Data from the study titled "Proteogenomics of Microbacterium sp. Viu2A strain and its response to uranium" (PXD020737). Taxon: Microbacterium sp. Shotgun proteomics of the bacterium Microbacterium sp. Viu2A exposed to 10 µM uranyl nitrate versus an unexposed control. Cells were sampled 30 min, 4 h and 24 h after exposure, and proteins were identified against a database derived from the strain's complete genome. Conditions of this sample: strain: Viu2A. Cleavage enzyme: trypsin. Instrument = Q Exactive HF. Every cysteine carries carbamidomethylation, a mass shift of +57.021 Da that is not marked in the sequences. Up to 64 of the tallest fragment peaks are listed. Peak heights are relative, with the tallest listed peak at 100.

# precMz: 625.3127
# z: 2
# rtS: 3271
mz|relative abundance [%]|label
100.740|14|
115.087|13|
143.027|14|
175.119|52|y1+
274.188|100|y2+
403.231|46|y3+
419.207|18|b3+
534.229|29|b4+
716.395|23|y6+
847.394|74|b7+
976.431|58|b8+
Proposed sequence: RFDDVVDEVR
Reliability: very strong, 99%
Other contenders: none in contention
PTMs: none
Formula: C53H84N16O19
Mass error: +0.8 ppm
Explained intensity: 91%
Backbone bonds with an ion: 5 of 9
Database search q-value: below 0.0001
Order not fixed by the main ion series: R1-D3, V5-D7